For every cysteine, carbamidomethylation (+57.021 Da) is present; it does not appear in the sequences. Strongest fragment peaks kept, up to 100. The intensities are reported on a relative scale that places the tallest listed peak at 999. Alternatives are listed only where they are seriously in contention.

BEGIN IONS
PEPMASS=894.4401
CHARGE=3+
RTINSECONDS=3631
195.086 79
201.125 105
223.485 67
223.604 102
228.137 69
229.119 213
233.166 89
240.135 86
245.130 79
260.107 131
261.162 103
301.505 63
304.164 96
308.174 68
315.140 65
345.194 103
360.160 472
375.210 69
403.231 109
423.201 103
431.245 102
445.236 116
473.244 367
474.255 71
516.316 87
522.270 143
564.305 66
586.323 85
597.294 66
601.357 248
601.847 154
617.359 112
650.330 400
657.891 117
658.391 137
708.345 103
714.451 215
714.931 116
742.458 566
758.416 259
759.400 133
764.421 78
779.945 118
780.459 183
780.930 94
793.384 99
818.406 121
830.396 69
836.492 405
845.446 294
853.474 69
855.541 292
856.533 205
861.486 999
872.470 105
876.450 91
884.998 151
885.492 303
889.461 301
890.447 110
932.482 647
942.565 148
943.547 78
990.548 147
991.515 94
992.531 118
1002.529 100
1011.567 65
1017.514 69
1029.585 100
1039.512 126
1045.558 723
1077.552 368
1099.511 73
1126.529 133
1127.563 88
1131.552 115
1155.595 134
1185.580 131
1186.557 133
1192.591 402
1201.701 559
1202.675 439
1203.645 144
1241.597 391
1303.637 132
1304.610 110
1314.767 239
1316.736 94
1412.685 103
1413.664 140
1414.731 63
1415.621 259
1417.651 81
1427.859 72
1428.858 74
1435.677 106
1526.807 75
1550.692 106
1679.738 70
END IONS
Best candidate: GHLDVQPAALEDGWDSEPFTLVER
Assignment confidence: 99%
PTMs: none
Calculated mass: 2680.2769 Da
Matched intensity: 26%
Bond coverage: 19 of 23
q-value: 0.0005
Source protein: Cytosolic non-specific dipeptidase (CNDP2, Q96KP4)
Precursor neutral mass: 2680.298 Da
Cleavage: one end was not made by the enzyme
Fragment annotation: 304.164 = y2+ +ER | 403.231 = y3+ +V | 516.316 = y4+ +L | 617.359 = y5+ +T | 764.421 = y6+ +F | 861.486 = y7+ +P | 431.245 = y7++ | 1077.552 = y9+ +SE | 1192.591 = y10+ +D | 1435.677 = y12+ +GW | 1550.692 = y13+ +D | 1679.738 = y14+ +E | 195.086 = b2+ +GH | 308.174 = b3+ +L | 423.201 = b4+ +D | 522.270 = b5+ +V | 650.330 = b6+ +Q | 818.406 = b8+ +PA | 889.461 = b9+ +A | 445.236 = b9++ | 1002.529 = b10+ +L | 1303.637 = b13+ +EDG | 1417.651 = y12-H2O+ | 240.135 = internal-PAA | 597.294 = internal-PAALED

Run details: The sample analysed here came from Homo sapiens. Experimental condition: material: kidney biopsy, formalin-fixed paraffin-embedded; clinical group: focal segmental glomerulosclerosis (children). The protease used was trypsin. Peptides were fragmented with HCD and the spectra were recorded on Q Exactive HF.